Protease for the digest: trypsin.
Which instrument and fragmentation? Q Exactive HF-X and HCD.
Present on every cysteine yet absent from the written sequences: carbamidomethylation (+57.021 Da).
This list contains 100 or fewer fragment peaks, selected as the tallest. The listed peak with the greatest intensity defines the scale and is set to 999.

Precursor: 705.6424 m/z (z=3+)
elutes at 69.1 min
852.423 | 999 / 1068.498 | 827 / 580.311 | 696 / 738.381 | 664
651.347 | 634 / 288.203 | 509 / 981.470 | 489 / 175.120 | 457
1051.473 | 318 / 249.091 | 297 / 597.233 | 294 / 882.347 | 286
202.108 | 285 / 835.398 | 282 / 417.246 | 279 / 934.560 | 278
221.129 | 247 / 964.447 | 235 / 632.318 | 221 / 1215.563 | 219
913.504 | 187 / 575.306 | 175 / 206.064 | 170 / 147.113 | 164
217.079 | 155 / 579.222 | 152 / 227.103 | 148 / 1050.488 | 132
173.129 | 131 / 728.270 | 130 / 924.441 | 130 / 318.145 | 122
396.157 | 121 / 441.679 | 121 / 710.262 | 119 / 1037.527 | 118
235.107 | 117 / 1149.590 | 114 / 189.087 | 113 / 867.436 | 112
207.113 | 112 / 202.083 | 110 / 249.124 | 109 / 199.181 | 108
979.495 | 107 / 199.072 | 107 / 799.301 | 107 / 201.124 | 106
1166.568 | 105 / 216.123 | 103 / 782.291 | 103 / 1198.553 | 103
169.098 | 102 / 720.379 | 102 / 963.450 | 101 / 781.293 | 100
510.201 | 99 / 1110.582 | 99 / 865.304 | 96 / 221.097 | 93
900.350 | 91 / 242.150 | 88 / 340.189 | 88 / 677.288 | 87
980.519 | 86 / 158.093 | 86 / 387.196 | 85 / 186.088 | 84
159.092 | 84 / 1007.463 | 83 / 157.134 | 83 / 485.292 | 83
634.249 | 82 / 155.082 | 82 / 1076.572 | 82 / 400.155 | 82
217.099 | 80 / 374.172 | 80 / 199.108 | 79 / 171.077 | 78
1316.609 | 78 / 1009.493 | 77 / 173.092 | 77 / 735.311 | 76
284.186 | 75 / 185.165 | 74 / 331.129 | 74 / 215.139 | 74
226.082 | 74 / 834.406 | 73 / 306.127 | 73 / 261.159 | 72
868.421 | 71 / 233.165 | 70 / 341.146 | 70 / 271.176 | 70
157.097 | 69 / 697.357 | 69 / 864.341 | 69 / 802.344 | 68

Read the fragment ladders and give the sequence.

Charge 3+ and m/z 705.6424 put the neutral mass of the precursor at 2113.905 Da.

Beginning at water plus a proton (19.018), read the y ions from the C-terminus:
y1 175.120: +156.102 = R
y2 288.203: +113.083 = L/I
y3 417.246: +129.043 = E
y4 580.311: +163.065 = Y
y5 651.347: +71.036 = A
y6 738.381: +87.034 = S
y7 852.423: +114.042 = N
y8 981.470: +129.047 = E
y9 1068.498: +87.028 = S
y10 1215.563: +147.065 = F
y11 1316.609: +101.046 = T
Difference between MH+ and the last y ion: 798.30 = unidentified residues

b series, read from the N-terminus, starting from a proton (1.007):
b2 249.091: +248.084 = a gap (could be M(+15.99) + T, in either order)
b3 396.157: +147.066 = F
b4 510.201: +114.044 = N
b5 597.233: +87.032 = S
b6 728.270: +131.037 = M
b7 799.301: +71.031 = A
b8 900.350: +101.049 = T

Putting the steps together: (248.084 Da)FNSMATFSENSAYELR. This is not a full sequence. I and L are not distinguished.

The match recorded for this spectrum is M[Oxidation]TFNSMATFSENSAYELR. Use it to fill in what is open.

Gap 248.084 -> M[Oxidation]T (248.083)
The whole peptide comes to 2113.908 Da, against 2113.905 measured.

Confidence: 99%
Fragment assignments:
175.120,y1
288.203,y2
417.246,y3
580.311,y4
651.347,y5
738.381,y6
852.423,y7
981.470,y8
1068.498,y9
1215.563,y10
1316.609,y11
249.091,b2
396.157,b3
510.201,b4
597.233,b5
728.270,b6
799.301,b7
900.350,b8
158.093,y1-NH3
271.176,y2-NH3
720.379,y6-H2O
834.406,y7-H2O
835.398,y7-NH3
963.450,y8-H2O
964.447,y8-NH3
1050.488,y9-H2O
1051.473,y9-NH3
1198.553,y10-NH3
579.222,b5-H2O
710.262,b6-H2O
735.311,b7-CH4SO
781.293,b7-H2O
782.291,b7-NH3
882.347,b8-H2O
221.097,a2
155.082,internal-AT-H2O
173.092,internal-AT
202.083,internal-NS
207.113,internal-FS-CO
217.099,internal-FS-H2O
221.129,internal-TF-CO
235.107,internal-FS
249.124,internal-TF